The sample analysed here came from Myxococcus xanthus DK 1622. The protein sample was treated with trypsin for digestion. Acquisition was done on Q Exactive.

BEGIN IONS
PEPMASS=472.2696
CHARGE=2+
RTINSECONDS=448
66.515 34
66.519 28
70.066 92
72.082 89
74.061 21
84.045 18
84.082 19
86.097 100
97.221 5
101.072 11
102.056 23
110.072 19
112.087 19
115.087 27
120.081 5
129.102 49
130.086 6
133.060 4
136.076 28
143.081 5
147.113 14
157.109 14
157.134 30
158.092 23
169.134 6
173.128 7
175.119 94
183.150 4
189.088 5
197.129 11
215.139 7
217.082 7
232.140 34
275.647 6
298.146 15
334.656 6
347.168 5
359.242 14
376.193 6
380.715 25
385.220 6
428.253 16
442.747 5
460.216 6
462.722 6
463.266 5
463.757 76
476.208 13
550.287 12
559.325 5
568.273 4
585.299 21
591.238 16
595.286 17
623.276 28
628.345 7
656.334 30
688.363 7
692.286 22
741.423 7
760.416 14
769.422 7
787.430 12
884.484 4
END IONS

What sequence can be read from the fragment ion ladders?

Converting the precursor at m/z 472.2696 (2+) to neutral mass gives 942.525 Da.

y ladder as read from the C-terminus, with water plus a proton (19.018) as the base:
y1 175.119: +156.101 = R
y3 359.242: +184.123 = possibly A + L/I
y5 559.325: +200.083 = possibly A + E
y6 688.363: +129.038 = E
y7 787.430: +99.067 = V
Step from the last y ion to MH+: 156.10 = R

The b-ion series, read from the N-terminus, with a start of 1.007 (one proton):
b ion 385.220: +384.213 = a gap that this step does not resolve
b ion 585.299: +200.079 = possibly A + E
b ion 656.334: +71.035 = A
b ion 769.422: +113.088 = L/I
End of the b ladder to MH+ - H2O: 156.10 = R

That gives RVE<gap 200.079>ALR; these steps do not settle the rest. I and L are not distinguished.

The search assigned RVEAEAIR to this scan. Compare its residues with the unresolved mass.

200.079 Da is AE, whose residues add up to 200.080.
Whole peptide: calculated 942.525 Da, measured 942.525.

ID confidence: 0.99
Marked peaks: 72.082: imm. V, 84.045: imm. E-H2O, 86.097: imm. L/I, 102.056: imm. E, 112.087: imm. R-NH3, 157.109: y1-H2O+, 158.092: y1-NH3+, 175.119: y1+, 359.242: y3+, 385.220: b3+, 463.266: p-H2O++, 463.757: p-NH3++, 559.325: y5+, 568.273: b5-NH3+, 585.299: b5+, 628.345: a6+, 656.334: b6+, 688.363: y6+, 741.423: a7+, 769.422: b7+, 787.430: y7+
Likely also present: SRESYVTDEDGR (3+), giving 232.140: y2+, 347.168: y3+, 460.216: b4+, 476.208: y4+, 591.238: y5+, 623.276: b5+, 692.286: y6+